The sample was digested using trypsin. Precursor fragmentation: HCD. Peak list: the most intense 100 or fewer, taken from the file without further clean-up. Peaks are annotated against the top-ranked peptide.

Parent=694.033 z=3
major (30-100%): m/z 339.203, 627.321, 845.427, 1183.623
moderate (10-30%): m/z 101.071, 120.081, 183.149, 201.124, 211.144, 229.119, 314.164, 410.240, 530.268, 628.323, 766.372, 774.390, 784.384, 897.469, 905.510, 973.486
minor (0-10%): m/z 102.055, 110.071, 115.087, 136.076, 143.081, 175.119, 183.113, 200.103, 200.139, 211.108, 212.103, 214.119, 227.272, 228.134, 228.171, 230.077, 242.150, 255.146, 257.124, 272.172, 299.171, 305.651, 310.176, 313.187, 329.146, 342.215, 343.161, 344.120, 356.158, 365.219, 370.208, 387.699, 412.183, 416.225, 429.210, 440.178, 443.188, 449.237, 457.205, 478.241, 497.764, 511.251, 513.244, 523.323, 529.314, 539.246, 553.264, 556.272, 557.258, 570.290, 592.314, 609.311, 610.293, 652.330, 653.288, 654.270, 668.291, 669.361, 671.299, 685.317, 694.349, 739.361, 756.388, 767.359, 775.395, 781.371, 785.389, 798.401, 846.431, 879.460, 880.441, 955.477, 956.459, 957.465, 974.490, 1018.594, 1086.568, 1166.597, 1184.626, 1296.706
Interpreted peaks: y1+ = 175.12 | y2+ = 272.17 | y4+ = 416.23 | y5+ = 530.27 | y6+ = 627.32 | y6++ = 314.16 | y7+ = 774.39 | y7++ = 387.70 | y8+ = 845.43 | y9+ = 973.49 | y10+ = 1086.57 | y11+ = 1183.62 | y11++ = 592.31 | y12+ = 1296.71 | b2+ = 229.12 | b5+ = 557.26 | b6+ = 671.30 | b7+ = 784.38 | b8+ = 897.47 | y2-NH3+ = 255.15 | y4-NH3++ = 200.10 | y5-NH3+ = 513.24 | y5-NH3++ = 257.12 | y6-H2O+ = 609.31 | y6-NH3+ = 610.29 | y6-NH3++ = 305.65 | y9-H2O+ = 955.48 | y9-NH3+ = 956.46 | y9-H2O++ = 478.24 | y11-NH3+ = 1166.60 | b2-H2O+ = 211.11 | b3-H2O+ = 310.18 | b5-H2O+ = 539.25 | b6-H2O+ = 653.29 | b6-NH3+ = 654.27 | b7-H2O+ = 766.37 | b7-NH3+ = 767.36 | b8-H2O+ = 879.46 | b8-NH3+ = 880.44 | a1+ = 102.06 | a2+ = 201.12 | a7+ = 756.39 | LP-CO internal = 183.15 | NI-CO internal = 200.14 | LP internal = 211.14 | PN internal = 212.10 | VN internal = 214.12 | NI internal = 228.13 | ND internal = 230.08 | LQ internal = 242.15 | VVN internal = 313.19 | VND internal = 329.15 | PLQ internal = 339.20 | DNI internal = 343.16 | NDN internal = 344.12 | PNGS internal = 356.16 | PLQA internal = 410.24 | VNDN internal = 443.19 | NDNI internal = 457.21 | immonium Q = 101.07 | immonium F = 120.08 | y6+ isotope = 628.32 | y7+ isotope = 775.40 | b7+ isotope = 785.39 | y8+ isotope = 846.43 | y9-NH3+ isotope = 957.47 | y9+ isotope = 974.49 | y11+ isotope = 1184.63
Top candidate: EVVNDNILPLQAFPNGSPR, confident, 99%
Matched intensity: 86%
Bond coverage: 14 of 18
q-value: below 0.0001